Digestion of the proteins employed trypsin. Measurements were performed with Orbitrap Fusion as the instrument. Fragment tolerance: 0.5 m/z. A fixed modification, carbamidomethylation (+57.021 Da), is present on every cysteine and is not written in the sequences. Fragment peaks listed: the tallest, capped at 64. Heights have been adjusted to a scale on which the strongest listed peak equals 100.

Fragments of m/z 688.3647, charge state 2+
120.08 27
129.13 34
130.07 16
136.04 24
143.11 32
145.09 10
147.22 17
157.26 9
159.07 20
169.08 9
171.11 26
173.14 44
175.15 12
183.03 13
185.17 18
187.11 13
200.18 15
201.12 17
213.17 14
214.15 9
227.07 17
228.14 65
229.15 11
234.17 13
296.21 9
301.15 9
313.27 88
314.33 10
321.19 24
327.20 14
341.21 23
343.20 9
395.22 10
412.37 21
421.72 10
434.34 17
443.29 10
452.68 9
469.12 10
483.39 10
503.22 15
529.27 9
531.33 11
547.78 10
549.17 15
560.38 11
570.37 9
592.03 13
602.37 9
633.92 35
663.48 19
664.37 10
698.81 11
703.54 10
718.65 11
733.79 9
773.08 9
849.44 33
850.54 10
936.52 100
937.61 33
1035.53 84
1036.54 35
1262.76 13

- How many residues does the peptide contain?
  Residue count: 13.

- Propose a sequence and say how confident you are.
  LGGIVSWNDLSSK, 99%

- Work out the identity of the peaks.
  y1 = 147.22 | y2 = 234.17 | y3 = 321.19 | y4 = 434.34 | y5 = 549.17 | y6 = 663.48 | y7 = 849.44 | y8 = 936.52 | y9 = 1035.53 | y12 = 1262.76 | b2 = 171.11 | b3 = 228.14 | b4 = 341.21 | y1-18 = 129.13 | y5-18 = 531.33 | a2 = 143.11 | a3 = 200.18 | a4 = 313.27 | a5 = 412.37 | imm. W = 159.07 | y6 M+1 = 664.37 | y7 M+1 = 850.54 | y8 M+1 = 937.61 | y9 M+1 = 1036.54

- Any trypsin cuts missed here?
  Missed cleavages: none.